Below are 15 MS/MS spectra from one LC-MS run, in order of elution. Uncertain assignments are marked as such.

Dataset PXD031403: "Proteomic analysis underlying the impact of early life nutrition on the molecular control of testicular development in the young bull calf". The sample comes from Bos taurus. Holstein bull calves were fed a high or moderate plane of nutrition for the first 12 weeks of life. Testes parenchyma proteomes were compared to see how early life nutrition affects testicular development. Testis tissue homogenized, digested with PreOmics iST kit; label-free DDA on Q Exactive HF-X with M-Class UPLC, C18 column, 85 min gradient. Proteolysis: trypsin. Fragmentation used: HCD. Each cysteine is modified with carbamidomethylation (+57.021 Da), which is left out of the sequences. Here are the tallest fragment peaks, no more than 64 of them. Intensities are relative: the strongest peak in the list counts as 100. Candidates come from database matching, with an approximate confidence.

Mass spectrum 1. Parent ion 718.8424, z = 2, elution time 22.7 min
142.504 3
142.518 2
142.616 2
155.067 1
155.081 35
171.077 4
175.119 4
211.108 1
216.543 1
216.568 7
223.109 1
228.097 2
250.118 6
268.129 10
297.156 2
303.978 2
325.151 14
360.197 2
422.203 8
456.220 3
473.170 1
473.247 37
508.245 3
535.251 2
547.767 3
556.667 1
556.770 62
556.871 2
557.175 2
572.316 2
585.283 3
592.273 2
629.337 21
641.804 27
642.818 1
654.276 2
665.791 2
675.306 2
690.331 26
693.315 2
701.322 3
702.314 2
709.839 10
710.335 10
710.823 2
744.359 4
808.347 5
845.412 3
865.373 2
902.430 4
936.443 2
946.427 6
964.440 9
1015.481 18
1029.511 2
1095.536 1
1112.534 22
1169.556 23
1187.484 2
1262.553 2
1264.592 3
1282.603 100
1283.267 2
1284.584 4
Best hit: not identified
Neutral mass: 1435.670 Da

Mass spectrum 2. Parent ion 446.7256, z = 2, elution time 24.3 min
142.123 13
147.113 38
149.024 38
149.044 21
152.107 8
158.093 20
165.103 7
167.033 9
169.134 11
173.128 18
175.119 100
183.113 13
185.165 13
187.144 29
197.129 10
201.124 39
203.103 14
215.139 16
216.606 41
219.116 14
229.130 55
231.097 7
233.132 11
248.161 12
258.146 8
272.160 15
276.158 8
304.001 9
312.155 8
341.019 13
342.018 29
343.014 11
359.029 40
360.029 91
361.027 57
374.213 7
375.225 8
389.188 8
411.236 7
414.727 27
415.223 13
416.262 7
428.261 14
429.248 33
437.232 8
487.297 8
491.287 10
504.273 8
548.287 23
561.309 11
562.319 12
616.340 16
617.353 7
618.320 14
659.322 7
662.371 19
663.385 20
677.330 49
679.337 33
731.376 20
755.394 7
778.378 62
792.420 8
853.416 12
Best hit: M(ox)QLEVEK (0.90)
Modifications: oxidation on M1
Theoretical neutral mass: 891.4372 Da
Precursor error: -0.6 ppm
Neutral mass: 891.437 Da
Ion assignments: 147.113 = y1; 414.727 = prec-CH4SO^2; 258.146 = y2-H2O; 504.273 = y4; 276.158 = y2; 375.225 = y3; 389.188 = b3; 617.353 = y5

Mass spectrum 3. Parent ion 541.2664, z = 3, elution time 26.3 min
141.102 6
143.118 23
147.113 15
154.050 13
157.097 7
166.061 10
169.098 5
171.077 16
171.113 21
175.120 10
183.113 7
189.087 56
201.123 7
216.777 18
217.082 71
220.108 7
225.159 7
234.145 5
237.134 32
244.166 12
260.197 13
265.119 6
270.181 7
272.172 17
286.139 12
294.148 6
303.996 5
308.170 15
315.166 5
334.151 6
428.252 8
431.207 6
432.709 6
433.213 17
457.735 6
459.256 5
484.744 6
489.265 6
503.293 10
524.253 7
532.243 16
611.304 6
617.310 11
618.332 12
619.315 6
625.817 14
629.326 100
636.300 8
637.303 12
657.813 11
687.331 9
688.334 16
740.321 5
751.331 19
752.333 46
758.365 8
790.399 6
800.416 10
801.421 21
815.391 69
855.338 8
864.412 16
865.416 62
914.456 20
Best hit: VHAPPINM(ox)ESVHM(ox)K (0.90)
Modifications: oxidation on M8 and oxidation on M13
Theoretical neutral mass: 1620.7752 Da
Precursor error: +1.3 ppm
Neutral mass: 1620.777 Da
Ion assignments: 237.134 = b2; 147.113 = y1; 308.170 = b3; 625.817 = y11-CH4SO^2; 617.310 = y5; 657.813 = y11^2; 294.148 = y2; 431.207 = y3
Probable second peptide in the scan: SEIDM(ox)NDIK (2+, m/z 540.75): 217.082 = b2; 260.197 = y2; 489.265 = y4; 636.300 = y5; 751.331 = y6; 864.412 = y7

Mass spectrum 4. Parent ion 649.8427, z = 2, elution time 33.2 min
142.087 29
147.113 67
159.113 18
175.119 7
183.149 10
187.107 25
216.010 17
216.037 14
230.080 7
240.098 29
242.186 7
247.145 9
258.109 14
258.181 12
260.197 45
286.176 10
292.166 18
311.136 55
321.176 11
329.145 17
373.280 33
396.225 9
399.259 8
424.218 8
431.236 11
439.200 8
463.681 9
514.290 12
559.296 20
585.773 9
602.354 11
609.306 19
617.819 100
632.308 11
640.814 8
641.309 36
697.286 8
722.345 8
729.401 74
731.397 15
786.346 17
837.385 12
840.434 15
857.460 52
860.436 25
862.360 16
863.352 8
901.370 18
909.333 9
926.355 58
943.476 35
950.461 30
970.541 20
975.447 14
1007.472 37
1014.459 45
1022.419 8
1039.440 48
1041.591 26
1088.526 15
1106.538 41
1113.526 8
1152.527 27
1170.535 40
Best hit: EQALQGLQQQR (0.99)
Modifications: none
Theoretical neutral mass: 1297.6739 Da
Precursor error: -2.3 ppm
Neutral mass: 1297.671 Da
Ion assignments: 729.401 = y6; 311.136 = b3-H2O; 857.460 = y7; 240.098 = b2-H2O; 1041.591 = y9; 970.541 = y8; 559.296 = y4; 609.306 = b6-H2O; 329.145 = b3; 840.434 = y7-NH3; 258.109 = b2; 431.236 = y3; 424.218 = b4-H2O; 175.119 = y1
Probable second peptide in the scan: KYM(ox)EENDLLK (2+, m/z 649.82): 147.113 = y1; 260.197 = y2; 292.166 = b2; 373.280 = y3; 439.200 = b3; 602.354 = y5; 697.286 = b5; 731.397 = y6; 860.436 = y7; 926.355 = b7; 1007.472 = y8; 1039.440 = b8; 1152.527 = b9; 1170.535 = y9

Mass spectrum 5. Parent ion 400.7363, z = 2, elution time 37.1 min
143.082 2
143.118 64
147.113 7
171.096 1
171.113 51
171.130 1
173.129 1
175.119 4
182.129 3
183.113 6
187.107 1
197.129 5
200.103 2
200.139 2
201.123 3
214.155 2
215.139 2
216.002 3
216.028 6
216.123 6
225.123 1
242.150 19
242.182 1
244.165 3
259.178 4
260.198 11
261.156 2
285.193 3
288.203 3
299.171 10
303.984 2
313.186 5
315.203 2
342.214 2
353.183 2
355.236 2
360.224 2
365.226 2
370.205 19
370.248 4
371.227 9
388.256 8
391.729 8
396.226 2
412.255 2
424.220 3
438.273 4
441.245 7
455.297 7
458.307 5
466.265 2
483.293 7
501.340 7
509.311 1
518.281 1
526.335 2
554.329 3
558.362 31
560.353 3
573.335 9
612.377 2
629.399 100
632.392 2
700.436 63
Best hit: unassigned
Neutral mass: 799.458 Da
Seems to contain ions of: VAAGLQIK (2+, m/z 400.25): 147.113 = y1; 171.113 = b2; 242.150 = b3; 260.198 = y2; 299.171 = b4; 388.256 = y3; 412.255 = b5; 501.340 = y4; 558.362 = y5; 629.399 = y6; 700.436 = y7

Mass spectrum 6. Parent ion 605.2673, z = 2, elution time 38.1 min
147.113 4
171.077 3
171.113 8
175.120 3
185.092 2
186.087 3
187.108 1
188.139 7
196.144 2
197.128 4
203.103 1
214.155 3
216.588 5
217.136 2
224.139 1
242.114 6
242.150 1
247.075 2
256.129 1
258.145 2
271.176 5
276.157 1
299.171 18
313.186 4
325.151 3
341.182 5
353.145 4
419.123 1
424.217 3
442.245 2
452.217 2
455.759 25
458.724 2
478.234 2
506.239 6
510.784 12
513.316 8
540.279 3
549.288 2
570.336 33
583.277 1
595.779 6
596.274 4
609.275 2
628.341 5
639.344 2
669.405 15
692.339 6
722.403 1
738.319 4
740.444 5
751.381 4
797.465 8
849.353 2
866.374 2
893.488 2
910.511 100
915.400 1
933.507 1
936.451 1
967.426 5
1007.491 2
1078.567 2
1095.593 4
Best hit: GDMDVSVPSM(ox)R (0.90)
Modifications: oxidation on M10
Theoretical neutral mass: 1208.5166 Da
Precursor error: +2.9 ppm
Neutral mass: 1208.520 Da
Ion assignments: 506.239 = y4; 692.339 = y6; 628.341 = y6-CH4SO; 175.120 = y1; 419.123 = b4

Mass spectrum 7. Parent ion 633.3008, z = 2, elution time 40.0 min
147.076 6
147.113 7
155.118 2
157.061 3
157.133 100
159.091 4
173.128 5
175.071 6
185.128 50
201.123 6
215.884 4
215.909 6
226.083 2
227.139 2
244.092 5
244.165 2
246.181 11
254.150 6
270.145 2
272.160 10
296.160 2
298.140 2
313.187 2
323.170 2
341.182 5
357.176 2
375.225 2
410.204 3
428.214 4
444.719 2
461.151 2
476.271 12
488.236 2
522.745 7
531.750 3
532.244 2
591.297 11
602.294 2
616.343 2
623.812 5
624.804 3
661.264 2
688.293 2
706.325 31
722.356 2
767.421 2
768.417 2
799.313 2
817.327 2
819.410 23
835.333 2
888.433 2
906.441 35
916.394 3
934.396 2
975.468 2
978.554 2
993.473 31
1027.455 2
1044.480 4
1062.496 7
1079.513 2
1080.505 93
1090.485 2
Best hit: WGGGYEGQNLGK (0.90)
Modifications: none
Theoretical neutral mass: 1264.5836 Da
Precursor error: +2.7 ppm
Neutral mass: 1264.587 Da
Ion assignments: 147.113 = y1; 1062.496 = y11-NH3; 159.091 = Imm-W; 531.750 = y11-NH3^2; 835.333 = b8; 817.327 = b8-H2O; 1079.513 = y11; 616.343 = y6

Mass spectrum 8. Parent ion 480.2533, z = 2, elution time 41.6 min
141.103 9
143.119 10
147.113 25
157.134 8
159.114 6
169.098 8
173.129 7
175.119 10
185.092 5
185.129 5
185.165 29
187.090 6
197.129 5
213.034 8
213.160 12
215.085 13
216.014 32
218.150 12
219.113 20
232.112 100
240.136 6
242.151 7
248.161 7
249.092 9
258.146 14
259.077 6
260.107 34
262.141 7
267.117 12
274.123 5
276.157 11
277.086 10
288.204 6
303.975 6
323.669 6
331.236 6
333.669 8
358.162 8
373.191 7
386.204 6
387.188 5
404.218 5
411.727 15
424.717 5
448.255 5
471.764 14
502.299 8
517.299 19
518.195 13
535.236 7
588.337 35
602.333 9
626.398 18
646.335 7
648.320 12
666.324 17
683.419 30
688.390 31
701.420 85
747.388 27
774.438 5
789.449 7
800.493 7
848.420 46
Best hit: M(ox)EGPLQIR (0.90)
Modifications: oxidation on M1
Theoretical neutral mass: 958.4906 Da
Precursor error: +1.5 ppm
Neutral mass: 958.492 Da
Ion assignments: 683.419 = y6; 626.398 = y5; 175.119 = y1; 277.086 = b2; 249.092 = a2; 288.204 = y2; 259.077 = b2-H2O; 448.255 = prec-CH4SO^2
Probable second peptide in the scan: CVIALQEK (2+, m/z 480.76): 147.113 = y1; 260.107 = b2; 276.157 = y2; 373.191 = b3; 404.218 = y3; 517.299 = y4; 588.337 = y5; 701.420 = y6; 800.493 = y7

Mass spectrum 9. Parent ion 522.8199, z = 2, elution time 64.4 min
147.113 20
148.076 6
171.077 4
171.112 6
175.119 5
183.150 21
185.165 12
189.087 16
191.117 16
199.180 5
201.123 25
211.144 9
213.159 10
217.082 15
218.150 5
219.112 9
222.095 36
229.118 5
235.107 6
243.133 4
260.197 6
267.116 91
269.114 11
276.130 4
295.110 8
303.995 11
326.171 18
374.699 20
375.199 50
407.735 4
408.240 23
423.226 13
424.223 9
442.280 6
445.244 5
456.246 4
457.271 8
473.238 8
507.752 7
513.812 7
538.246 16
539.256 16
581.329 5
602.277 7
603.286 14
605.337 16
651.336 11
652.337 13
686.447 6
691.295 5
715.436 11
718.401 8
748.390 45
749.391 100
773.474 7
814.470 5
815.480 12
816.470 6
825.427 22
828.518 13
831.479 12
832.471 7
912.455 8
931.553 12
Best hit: LGTSELLLAK (0.90)
Modifications: none
Theoretical neutral mass: 1043.6227 Da
Precursor error: +2.5 ppm
Neutral mass: 1043.625 Da
Ion assignments: 201.123 = y2-NH3; 147.113 = y1; 931.553 = y9; 457.271 = y9-H2O^2; 513.812 = prec-H2O^2; 773.474 = y7; 171.112 = b2; 686.447 = y6; 218.150 = y2

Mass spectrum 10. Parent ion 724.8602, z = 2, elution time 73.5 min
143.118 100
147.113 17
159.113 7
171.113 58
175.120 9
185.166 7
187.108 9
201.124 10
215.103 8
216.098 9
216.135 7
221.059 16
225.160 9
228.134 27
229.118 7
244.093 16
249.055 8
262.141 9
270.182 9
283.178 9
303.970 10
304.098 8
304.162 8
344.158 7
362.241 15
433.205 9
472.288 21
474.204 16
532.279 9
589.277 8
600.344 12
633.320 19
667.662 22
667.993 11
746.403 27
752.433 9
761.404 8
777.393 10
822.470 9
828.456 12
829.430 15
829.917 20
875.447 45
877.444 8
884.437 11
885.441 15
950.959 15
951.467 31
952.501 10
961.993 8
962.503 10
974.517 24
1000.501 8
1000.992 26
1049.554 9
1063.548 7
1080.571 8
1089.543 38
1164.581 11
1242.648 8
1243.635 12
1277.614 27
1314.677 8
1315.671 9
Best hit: not identified
Neutral mass: 1447.706 Da

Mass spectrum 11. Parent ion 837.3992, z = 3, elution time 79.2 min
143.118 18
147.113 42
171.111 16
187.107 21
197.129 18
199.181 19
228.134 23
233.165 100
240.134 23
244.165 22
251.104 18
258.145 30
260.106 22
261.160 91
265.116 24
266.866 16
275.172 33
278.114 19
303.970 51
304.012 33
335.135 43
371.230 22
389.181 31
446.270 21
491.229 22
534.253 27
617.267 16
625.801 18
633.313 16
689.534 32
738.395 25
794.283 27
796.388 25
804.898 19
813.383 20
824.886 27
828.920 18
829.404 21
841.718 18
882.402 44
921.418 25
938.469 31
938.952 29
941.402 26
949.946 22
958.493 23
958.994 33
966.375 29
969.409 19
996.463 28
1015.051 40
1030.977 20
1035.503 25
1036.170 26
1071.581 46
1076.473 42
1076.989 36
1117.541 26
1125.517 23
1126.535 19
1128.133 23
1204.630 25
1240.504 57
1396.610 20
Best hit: LFVCNIDGCLTNGHIYVSGDQK (0.90)
Modifications: only the fixed ones
Theoretical neutral mass: 2509.1730 Da
Precursor error: +1.1 ppm
Neutral mass: 2509.176 Da
Ion assignments: 233.165 = a2; 261.160 = b2; 882.402 = y16^2; 147.113 = y1; 275.172 = y2; 258.145 = y2-NH3; 938.952 = y17^2; 824.886 = y15^2; 534.253 = y5; 796.388 = y7; 1125.517 = y20^2; 617.267 = b5-NH3; 633.313 = y6

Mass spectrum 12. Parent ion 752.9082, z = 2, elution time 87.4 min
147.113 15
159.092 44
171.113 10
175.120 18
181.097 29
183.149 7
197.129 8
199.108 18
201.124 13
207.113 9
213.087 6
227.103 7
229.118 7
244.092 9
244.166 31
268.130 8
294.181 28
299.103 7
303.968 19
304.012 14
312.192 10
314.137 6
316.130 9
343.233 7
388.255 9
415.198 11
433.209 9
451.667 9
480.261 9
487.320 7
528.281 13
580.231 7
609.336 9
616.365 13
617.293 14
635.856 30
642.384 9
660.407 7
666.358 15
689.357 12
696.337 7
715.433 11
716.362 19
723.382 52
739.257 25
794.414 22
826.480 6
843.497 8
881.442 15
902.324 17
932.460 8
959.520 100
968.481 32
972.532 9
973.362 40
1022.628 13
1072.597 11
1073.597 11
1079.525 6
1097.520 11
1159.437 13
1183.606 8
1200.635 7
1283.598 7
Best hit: FSPTLPSDGFIVPK (0.99)
Modifications: none
Theoretical neutral mass: 1503.7973 Da
Precursor error: +3.0 ppm
Neutral mass: 1503.802 Da
Ion assignments: 959.520 = y9; 244.166 = y2; 635.856 = y12^2; 294.181 = internal PTL-H2O; 147.113 = y1; 617.293 = internal PSDGFI; 528.281 = b5-H2O; 1073.597 = y10 13C; 1072.597 = y10; 415.198 = b4-H2O; 312.192 = internal PTL; 480.261 = y9^2; 433.209 = b4; 207.113 = a2; 660.407 = y6; 343.233 = y3
Probable second peptide in the scan: EAALTSEEVGADLEQVEVLQK (3+, m/z 753.39): 388.255 = y3; 487.320 = y4; 616.365 = y5; 715.433 = y6; 843.497 = y7; 972.532 = y8

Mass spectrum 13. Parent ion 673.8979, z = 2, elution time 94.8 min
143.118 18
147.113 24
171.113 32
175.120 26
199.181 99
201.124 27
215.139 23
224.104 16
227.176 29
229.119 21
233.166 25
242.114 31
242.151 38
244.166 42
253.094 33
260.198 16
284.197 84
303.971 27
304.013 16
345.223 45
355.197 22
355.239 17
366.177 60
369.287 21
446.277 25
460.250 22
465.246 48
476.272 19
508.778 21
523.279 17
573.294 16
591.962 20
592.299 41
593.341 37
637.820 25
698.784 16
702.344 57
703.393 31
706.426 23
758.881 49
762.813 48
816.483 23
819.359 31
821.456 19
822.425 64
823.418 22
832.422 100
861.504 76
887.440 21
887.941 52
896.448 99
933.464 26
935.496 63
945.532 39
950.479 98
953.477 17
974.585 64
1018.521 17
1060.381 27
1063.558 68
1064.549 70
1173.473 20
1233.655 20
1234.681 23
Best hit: GTTLITNLSSVLK (0.90)
Modifications: none
Theoretical neutral mass: 1345.7817 Da
Precursor error: -0.3 ppm
Neutral mass: 1345.781 Da
Ion assignments: 861.504 = y8; 974.585 = y9; 242.114 = b3-H2O; 147.113 = y1; 355.197 = b4-H2O; 260.198 = y2

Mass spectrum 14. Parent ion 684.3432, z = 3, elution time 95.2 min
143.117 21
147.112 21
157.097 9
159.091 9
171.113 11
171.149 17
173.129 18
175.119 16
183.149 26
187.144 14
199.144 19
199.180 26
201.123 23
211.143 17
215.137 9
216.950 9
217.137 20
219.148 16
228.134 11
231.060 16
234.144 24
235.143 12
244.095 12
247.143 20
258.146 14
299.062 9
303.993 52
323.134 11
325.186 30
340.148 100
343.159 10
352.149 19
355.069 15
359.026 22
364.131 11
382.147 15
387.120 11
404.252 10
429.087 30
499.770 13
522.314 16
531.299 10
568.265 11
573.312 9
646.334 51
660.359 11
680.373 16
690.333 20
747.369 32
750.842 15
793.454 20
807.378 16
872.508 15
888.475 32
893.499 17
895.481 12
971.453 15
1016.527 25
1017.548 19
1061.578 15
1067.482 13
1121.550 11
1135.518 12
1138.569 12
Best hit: no peptide assigned
Neutral mass: 2050.008 Da

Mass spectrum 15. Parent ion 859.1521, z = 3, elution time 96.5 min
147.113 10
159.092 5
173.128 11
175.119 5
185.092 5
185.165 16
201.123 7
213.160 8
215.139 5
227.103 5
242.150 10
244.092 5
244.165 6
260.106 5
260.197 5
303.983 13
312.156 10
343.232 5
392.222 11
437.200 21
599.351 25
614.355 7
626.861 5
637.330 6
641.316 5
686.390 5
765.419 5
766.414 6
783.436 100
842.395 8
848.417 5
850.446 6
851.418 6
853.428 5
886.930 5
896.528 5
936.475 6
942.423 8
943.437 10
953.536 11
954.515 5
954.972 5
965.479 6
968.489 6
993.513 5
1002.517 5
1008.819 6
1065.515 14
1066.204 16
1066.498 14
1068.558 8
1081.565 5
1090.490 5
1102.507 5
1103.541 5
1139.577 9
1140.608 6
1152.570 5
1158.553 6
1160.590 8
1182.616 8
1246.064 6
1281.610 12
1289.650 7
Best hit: VLGDTLLTKPVDIAADGLPSPNQLK (0.90)
Modifications: none
Theoretical neutral mass: 2574.4269 Da
Precursor error: +2.9 ppm
Neutral mass: 2574.434 Da
Ion assignments: 783.436 = y7; 185.165 = a2; 392.222 = y7^2; 953.536 = y9; 147.113 = y1; 312.156 = internal PVD; 1068.558 = y10; 213.160 = b2; 637.330 = internal PSPNQL; 766.414 = y7-NH3; 686.390 = y6; 343.232 = internal LTK; 260.197 = y2; 626.861 = b12^2; 244.092 = internal ADG; 896.528 = y8; 765.419 = y7-H2O